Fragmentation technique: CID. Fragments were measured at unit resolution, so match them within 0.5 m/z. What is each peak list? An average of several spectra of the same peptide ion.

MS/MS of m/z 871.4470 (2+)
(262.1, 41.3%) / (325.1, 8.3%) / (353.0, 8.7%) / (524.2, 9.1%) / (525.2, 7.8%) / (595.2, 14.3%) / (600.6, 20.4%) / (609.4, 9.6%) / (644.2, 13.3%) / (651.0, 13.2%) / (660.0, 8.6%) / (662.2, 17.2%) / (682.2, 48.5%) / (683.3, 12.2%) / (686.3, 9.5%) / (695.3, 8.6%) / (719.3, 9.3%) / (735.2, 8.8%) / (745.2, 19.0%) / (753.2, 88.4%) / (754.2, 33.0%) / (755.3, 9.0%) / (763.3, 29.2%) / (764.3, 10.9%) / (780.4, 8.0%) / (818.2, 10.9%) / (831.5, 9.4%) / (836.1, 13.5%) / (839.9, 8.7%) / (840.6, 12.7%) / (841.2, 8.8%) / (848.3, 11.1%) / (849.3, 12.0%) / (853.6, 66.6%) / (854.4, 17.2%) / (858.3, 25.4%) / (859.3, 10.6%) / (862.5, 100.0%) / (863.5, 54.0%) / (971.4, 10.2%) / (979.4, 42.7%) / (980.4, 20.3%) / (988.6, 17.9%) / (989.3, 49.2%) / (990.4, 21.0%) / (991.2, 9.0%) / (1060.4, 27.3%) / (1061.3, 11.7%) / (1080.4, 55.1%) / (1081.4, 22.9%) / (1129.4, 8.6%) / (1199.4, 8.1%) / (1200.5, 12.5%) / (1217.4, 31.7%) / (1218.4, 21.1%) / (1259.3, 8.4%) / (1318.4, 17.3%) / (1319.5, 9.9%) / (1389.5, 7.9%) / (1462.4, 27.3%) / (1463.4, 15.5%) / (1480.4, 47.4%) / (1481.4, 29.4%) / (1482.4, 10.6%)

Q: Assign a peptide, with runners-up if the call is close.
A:
- Q(pyro)AGIATHTLIASAFDSR (0.99)

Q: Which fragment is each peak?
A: {"parent-H2O 2+": 862.5, "y7": 753.2, "y10": 1080.4, "b10": 989.3, "y6": 682.2, "b15": 1480.4, "y9": 979.4, "y2": 262.1, "y7 13C": 754.2, "y11": 1217.4, "b15 13C": 1481.4, "b8": 763.3, "b11": 1060.4, "b9-H2O": 858.3, "y10 13C": 1081.4, "b10 13C": 990.4, "y9 13C": 980.4, "b8-H2O": 745.2, "y12": 1318.4, "b7": 662.2, "y5": 595.2, "b7-H2O": 644.2, "b13-H2O or y11-NH3": 1200.5, "y6 13C": 683.3, "y8-NH3": 849.3, "b11 13C": 1061.3, "y8-H2O or a9": 848.3, "b8 13C": 764.3, "b10-H2O": 971.4, "y12 13C": 1319.5, "y11 2+": 609.4, "y4": 524.2, "y7-H2O or a8": 735.2, "b4": 353.0, "y13 2+": 695.3, "y12 2+": 660.0, "b12-H2O": 1129.4, "a4": 325.1, "y11-H2O": 1199.4, "y15 2+": 780.4, "y13": 1389.5}

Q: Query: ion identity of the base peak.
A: The ion at m/z 862.5 is parent-H2O 2+, corresponding to the whole peptide after loss of water.

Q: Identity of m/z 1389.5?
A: mz=1389.5; ion=y13; description=the last 13 residues (ATHTLIASAFDSR), charge 1+

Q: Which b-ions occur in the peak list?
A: b4, b7, b8, b10, b11 and b15.

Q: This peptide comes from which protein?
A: Phosphoribosylglycinamide formyltransferase (purN, P08179), residues 48 to 64.